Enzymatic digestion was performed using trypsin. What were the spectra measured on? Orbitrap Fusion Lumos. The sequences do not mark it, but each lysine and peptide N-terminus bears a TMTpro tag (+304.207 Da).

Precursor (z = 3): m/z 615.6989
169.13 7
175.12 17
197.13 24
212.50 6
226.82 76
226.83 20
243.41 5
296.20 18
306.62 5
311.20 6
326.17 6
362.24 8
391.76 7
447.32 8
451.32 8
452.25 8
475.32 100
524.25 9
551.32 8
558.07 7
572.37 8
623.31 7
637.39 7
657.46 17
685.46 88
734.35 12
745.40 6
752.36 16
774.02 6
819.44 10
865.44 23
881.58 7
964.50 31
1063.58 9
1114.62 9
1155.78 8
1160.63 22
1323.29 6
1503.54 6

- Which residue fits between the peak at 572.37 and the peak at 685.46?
  The two peaks differ by 113.09; this matches leucine or isoleucine (L/I), residue mass 113.08.

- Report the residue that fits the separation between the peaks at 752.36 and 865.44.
  The observed gap, 113.08, agrees with the residue mass of leucine or isoleucine (L/I), 113.08.

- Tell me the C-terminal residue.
  Residue: arginine (R).

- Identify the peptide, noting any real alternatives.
  GLPIPVVIT(fo)VYADR
Match confidence: high

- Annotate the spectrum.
  169.13,internal-PV-CO
175.12,y(1)
197.13,internal-PV
296.20,internal-PVV
362.24,b(1)
447.32,a(2)
475.32,b(2)
524.25,y(4)
572.37,b(3)
623.31,y(5)
637.39,internal-PVVIT(fo)V
657.46,a(4)
685.46,b(4)
734.35,y(6)-H2O
752.36,y(6)
865.44,y(7)
881.58,b(6)
964.50,y(8)
1063.58,y(9)
1160.63,y(10)